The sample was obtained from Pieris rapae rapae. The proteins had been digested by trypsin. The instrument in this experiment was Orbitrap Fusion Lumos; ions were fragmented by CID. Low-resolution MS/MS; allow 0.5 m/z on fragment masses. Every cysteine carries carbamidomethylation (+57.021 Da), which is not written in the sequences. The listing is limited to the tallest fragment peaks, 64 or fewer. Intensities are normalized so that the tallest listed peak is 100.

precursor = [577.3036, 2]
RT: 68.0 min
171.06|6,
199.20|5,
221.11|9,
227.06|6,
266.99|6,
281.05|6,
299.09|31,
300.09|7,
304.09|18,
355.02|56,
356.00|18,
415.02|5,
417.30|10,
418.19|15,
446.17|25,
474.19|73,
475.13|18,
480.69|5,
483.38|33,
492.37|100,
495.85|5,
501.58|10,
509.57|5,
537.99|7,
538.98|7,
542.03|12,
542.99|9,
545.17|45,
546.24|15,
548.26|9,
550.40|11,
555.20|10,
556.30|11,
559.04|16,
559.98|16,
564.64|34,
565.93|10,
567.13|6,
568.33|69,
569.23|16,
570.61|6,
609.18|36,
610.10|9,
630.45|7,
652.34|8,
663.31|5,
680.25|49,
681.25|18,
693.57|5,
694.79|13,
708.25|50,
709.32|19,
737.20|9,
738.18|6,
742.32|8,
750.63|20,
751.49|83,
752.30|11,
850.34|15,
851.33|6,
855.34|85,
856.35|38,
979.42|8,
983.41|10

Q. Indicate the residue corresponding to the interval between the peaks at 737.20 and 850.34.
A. The peaks are 113.14 apart, matching leucine or isoleucine (L/I) with residue mass 113.08.

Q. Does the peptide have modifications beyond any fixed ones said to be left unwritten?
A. No modifications to list.

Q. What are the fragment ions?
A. y2 +ER = 304.09, y3 +I = 417.30, y4 +G = 474.19, y5 +A = 545.17, y6 +Y = 708.25, y6++ = 355.02, y7 +F = 855.34, y8 +Q = 983.41, y8++ = 492.37, b2 +GL = 171.06, b3 +Q = 299.09, b4 +F = 446.17, b5 +Y = 609.18, b6 +A = 680.25, b7 +G = 737.20, b8 +I = 850.34, b9 +E = 979.42, b3-H2O = 281.05, b6-NH3 = 663.31, a4 = 418.19, a6 = 652.34, prec-H2O++ = 568.33, y4 13C = 475.13, y5 13C = 546.24, b5 13C = 610.10, b6 13C = 681.25, y6 13C = 709.32, b8 13C = 851.33, y7 13C = 856.35

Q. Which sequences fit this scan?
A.
1) GLQFYAGIER [very high]

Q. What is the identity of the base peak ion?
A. m/z 492.37 corresponds to y8++, i.e. the last 8 residues (QFYAGIER), charge 2+.